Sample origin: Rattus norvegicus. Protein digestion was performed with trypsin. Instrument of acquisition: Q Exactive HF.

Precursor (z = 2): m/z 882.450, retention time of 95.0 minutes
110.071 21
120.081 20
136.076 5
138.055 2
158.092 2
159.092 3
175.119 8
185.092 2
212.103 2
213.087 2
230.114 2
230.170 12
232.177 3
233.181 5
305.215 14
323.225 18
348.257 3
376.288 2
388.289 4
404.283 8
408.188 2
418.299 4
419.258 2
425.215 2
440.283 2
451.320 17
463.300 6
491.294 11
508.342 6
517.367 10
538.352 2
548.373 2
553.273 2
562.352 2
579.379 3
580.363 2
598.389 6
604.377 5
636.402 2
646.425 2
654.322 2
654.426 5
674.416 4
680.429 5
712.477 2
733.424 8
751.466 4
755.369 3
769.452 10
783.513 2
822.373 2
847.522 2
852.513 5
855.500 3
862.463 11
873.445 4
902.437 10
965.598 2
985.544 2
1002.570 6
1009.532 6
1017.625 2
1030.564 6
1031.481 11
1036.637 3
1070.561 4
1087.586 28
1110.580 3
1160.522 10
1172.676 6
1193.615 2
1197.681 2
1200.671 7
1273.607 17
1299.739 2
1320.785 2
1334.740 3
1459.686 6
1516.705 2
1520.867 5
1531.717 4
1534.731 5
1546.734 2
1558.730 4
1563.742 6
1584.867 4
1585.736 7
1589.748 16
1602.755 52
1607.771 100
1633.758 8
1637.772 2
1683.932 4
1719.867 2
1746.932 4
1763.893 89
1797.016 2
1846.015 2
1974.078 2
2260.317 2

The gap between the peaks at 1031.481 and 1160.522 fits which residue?
The peaks are 129.041 apart, matching glutamate (E) with residue mass 129.043.

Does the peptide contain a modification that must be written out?
The answer is yes: a TMTpro tag on the N-terminus.

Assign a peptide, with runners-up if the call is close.
#1 (tmtpro)-WLEEFTTQYSR (0.99)

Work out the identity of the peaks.
immonium F at 120.081, immonium Y at 136.076, y1-NH3 at 158.092, immonium W at 159.092, y1 at 175.119, cleaved tag at 305.215, y3-NH3 at 408.188, y3 at 425.215, a1 at 463.300, b1 at 491.294, y4 at 553.273, b2 at 604.377, y5 at 654.322, b3 at 733.424, y6 at 755.369, b4 at 862.463, p-H2O 2+ at 873.445, y7 at 902.437, b5 at 1009.532, y8 at 1031.481, b6 at 1110.580, y9 at 1160.522, b7-H2O at 1193.615, y10 at 1273.607, p at 1763.893

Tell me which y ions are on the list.
y1, y3, y4, y5, y6, y7, y8, y9 and y10.

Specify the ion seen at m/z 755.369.
The m/z 755.369 peak is y6, meaning the last 6 residues (TTQYSR), charge 1+.